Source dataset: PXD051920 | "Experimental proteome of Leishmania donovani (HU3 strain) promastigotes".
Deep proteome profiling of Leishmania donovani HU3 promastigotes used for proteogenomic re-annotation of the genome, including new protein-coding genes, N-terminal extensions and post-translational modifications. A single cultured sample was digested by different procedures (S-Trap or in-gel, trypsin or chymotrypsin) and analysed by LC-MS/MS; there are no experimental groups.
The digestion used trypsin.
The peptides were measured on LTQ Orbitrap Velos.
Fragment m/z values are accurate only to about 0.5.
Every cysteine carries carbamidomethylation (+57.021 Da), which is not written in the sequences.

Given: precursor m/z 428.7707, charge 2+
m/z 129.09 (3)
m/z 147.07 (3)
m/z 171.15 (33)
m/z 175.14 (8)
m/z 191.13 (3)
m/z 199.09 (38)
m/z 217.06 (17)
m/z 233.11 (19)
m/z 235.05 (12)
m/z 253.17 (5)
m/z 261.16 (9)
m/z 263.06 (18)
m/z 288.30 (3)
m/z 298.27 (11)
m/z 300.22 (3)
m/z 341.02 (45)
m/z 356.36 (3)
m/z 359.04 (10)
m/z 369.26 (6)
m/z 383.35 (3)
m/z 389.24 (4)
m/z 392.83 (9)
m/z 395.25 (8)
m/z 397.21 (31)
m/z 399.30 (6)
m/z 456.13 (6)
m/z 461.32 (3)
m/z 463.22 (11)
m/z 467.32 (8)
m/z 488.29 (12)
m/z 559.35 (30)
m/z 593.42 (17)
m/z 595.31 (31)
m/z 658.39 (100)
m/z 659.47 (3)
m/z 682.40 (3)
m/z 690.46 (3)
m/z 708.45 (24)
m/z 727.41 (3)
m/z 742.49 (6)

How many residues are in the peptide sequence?
8 amino acid residues.

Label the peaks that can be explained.
175.14  y1 +R
288.30  y2 +L
488.29  y4 +EA
559.35  y5 +A
658.39  y6 +V
199.09  b2 +VV
298.27  b3 +V
369.26  b4 +A
682.40  b7 +EAL
171.15  a2
659.47  y6 iso1

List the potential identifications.
#1 VVVAEALR [firm, 99%]

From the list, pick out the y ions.
y1, y2, y4, y5 and y6.